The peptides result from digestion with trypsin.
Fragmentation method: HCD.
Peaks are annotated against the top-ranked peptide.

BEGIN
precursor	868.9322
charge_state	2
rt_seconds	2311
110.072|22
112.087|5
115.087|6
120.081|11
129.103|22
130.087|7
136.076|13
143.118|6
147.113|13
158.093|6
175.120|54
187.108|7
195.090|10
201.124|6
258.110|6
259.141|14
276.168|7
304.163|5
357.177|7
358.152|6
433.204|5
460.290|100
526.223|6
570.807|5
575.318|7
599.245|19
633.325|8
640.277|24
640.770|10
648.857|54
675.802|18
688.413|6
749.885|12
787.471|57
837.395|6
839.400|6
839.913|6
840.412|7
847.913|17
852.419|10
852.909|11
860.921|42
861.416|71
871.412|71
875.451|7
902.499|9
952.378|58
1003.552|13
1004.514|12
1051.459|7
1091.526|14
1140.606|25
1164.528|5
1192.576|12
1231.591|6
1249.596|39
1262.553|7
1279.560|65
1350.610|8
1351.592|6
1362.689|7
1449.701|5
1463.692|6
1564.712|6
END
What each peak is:
112.087 → imm R-NH3
158.093 → y1-NH3
175.120 → y1
187.108 → b2
304.163 → y2
357.177 → b4-H2O
433.204 → y3
633.325 → y5
875.451 → y7
1091.526 → y9
1192.576 → y10
1231.591 → y11-H2O
1249.596 → y11
1362.689 → y12
1449.701 → y13
Leading candidate: VSTSLGTSEELTVEER
Certainty: very high
Modified residues: none | Chemical formula: C71H121N19O31 | Calculated monoisotopic mass: 1735.8476 Da | Explained intensity: 17% | Backbone bonds with an ion: 11 of 15 | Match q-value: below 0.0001